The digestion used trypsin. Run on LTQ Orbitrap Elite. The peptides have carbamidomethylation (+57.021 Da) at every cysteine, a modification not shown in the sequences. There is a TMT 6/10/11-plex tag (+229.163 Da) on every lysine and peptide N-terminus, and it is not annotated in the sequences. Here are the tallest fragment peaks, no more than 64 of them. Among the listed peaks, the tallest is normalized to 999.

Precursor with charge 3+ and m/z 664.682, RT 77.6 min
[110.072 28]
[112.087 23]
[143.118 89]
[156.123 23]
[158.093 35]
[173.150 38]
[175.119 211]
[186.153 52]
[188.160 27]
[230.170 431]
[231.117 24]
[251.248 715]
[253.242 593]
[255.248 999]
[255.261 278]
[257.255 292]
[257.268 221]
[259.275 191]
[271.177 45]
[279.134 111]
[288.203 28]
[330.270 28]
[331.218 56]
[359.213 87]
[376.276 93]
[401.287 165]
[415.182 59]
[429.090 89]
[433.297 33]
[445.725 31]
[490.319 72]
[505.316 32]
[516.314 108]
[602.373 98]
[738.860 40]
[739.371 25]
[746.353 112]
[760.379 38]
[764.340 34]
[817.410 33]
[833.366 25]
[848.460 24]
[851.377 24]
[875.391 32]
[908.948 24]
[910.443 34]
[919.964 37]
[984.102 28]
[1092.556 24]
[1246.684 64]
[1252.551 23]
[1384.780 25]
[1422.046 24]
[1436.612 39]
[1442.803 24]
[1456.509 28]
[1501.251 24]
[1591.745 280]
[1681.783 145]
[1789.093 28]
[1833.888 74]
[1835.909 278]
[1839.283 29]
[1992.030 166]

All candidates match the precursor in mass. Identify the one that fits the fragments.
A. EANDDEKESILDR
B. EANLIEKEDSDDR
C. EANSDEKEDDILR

Select C (EANSDEKEDDILR).

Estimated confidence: firm
Ions assigned: 230.17 intact tag, 1591.75 b10, 175.12 y1, 1992.03 p, 401.29 y3, 746.35 b5, 516.31 y4, 359.21 b1, 1246.68 y8, 331.22 a1, 271.18 y2-NH3, 738.86 b9++, 760.38 y6, 158.09 y1-NH3, 817.41 y12++, 875.39 b6, 288.20 y2, 112.09 immonium R-NH3